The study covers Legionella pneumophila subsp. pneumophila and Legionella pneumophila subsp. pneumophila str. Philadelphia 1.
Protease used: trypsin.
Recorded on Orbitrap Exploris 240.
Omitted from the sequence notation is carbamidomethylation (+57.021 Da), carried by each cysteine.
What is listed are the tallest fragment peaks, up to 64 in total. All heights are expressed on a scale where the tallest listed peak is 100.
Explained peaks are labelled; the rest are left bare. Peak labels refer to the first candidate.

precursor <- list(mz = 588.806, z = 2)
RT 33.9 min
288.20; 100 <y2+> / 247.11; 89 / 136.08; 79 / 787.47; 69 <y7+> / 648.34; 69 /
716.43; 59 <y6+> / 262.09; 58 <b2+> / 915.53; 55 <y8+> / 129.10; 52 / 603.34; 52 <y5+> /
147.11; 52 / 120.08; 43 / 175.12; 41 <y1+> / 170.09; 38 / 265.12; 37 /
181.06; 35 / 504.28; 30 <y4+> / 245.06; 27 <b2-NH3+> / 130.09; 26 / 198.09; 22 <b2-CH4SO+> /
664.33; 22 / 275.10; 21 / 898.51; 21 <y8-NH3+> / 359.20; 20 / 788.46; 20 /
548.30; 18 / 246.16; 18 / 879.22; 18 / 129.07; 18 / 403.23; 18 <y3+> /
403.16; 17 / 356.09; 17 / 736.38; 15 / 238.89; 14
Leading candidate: NM(ox)QALVTDLR
Confidence: 99%
Mods: oxidation on M2; Monoisotopic mass: 1175.5969 Da; Share of listed intensity explained: 43%; From protein: Propionyl CoA carboxylase beta subunit (lpg1827, Q5ZUH1); Position in protein: 21-30; Species: Legionella pneumophila; Order not fixed by the main ion series: N1-M2